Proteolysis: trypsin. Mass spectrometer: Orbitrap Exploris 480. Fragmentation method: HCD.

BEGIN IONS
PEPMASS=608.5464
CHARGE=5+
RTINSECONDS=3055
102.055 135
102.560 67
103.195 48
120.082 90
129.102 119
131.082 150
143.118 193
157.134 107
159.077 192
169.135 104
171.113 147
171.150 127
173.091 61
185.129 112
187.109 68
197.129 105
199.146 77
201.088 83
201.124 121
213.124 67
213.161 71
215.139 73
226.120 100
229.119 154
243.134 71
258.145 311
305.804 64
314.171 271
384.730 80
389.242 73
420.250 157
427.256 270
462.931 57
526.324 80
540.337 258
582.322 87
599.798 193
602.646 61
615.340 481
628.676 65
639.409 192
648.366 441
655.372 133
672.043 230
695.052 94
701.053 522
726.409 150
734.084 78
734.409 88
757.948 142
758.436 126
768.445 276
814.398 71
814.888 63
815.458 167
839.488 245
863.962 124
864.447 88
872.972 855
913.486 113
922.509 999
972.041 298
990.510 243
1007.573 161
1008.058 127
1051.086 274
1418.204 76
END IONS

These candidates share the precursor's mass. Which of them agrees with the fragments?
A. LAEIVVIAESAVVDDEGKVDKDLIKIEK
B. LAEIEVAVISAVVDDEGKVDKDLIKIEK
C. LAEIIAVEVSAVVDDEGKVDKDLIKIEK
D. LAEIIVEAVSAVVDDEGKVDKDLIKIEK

Final answer: D, LAEIIVEAVSAVVDDEGKVDKDLIKIEK.

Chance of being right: 99%
Ion assignments:
mz,ion
102.06,immonium E
129.10,y1-H2O
131.08,int(SA-CO)
143.12,int(AV-CO)
157.13,a2
159.08,int(SA)
171.11,int(AV)
171.15,int(VV-CO)
173.09,int(AE-CO)
185.13,b2
187.11,int(VS)
199.15,int(VV)
201.09,int(AE)
201.12,int(VE-CO)
213.16,int(IV)
215.14,int(EI-CO)
229.12,int(VE)
243.13,int(EI)
258.15,y2-H2O
314.17,b3
389.24,y3
427.26,b4
540.34,b5
582.32,y15+++
615.34,y16+++
639.41,b6
648.37,y17+++
672.04,y18+++
701.05,y19+++
734.08,y20+++
757.95,y13++
768.45,b7
815.46,y14++
839.49,b8
863.96,y15-H2O++
872.97,y15++
922.51,y16++
972.04,y17++
1007.57,y18++
1051.09,y19++